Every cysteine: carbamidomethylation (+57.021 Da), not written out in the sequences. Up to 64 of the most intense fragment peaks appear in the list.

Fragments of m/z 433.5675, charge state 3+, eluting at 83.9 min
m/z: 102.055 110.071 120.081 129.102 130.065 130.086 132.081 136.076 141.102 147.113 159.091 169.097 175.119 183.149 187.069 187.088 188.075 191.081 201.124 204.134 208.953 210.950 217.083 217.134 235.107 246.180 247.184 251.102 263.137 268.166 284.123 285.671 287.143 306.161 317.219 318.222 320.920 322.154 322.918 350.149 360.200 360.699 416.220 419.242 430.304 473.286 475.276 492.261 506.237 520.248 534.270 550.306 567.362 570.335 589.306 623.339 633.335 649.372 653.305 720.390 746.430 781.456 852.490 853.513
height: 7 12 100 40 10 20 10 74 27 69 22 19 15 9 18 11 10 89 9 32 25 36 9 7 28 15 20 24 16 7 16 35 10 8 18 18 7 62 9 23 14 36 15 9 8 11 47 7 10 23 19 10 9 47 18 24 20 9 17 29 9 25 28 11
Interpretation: YWPADVHIIGK [near certain]
Molecular formula: C63H91N15O15 | Calculated monoisotopic mass: 1297.6819 Da | Precursor mass error: -1.0 ppm | Bond coverage: 8 of 10 | Order taken from the database: Y1-W2, D5-V6
Peak labels: 110.07 Imm-H, 129.10 y1-H2O, 130.09 y1-NH3, 136.08 Imm-Y, 147.11 y1, 159.09 Imm-W, 204.13 y2, 284.12 int PAD, 317.22 y3, 322.15 a2, 350.15 b2, 430.30 y4, 475.28 y9++, 520.25 int PADVH, 567.36 y5, 633.34 int PADVHI, 781.46 y7, 852.49 y8

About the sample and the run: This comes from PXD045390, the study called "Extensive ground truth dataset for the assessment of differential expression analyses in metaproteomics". A ground-truth metaproteomics dataset built to benchmark statistical methods for differential protein abundance. Six microbes were grown in biological quadruplicate under one or two conditions (temperature, light, medium, or closely related strains) and their peptides were mixed at defined ratios into three background matrices (mouse feces, sterile corn root, gnotobiotic mouse feces), giving 13 mixes of different complexity in quadruplicate; pure cultures were also measured. Digestion enzyme: trypsin. MS/MS on Orbitrap Exploris 480, fragmentation by HCD.